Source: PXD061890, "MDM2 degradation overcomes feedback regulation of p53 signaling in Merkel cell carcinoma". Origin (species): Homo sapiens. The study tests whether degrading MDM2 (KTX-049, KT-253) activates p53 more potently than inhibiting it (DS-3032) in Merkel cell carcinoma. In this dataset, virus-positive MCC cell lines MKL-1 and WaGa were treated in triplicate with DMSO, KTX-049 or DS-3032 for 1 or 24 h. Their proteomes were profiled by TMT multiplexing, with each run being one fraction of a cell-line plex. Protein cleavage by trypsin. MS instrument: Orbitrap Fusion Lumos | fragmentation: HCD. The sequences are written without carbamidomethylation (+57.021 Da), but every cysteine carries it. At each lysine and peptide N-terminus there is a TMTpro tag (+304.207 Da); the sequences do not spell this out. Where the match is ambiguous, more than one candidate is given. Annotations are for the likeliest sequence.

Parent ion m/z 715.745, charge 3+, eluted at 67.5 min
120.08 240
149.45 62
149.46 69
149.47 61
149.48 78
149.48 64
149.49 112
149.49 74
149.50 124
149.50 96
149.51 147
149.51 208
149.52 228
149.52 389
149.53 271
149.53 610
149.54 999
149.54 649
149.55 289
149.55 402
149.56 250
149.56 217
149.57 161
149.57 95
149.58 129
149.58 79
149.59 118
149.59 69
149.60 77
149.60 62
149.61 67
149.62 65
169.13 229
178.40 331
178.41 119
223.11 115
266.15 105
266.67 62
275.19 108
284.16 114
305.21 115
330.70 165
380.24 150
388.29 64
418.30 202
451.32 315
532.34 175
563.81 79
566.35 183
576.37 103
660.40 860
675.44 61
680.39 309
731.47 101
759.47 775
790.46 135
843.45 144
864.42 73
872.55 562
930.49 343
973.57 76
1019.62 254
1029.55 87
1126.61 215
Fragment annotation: Imm-F at 120.08, int. PVS-H2O at 266.15, int. PVS at 284.16, tag ion at 305.21, b1 at 418.30, y1 at 451.32, b2 at 532.34, y7++ at 563.81, y2 at 566.35, b3 at 660.40, y3 at 680.39, a4 at 731.47, b4 at 759.47, y4 at 843.45, b5 at 872.55, y5 at 930.49, b6 at 1019.62, y6 at 1029.55, y7 at 1126.61
Likeliest peptide: LNQVIFPVSYNDK
Chance of being right: 0.99
Intensity explained: 39%
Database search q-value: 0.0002
Protein: N-alpha-acetyltransferase 50 (NAA50, Q9GZZ1)
Taxon: Homo sapiens
Precursor neutral mass: 2144.213 Da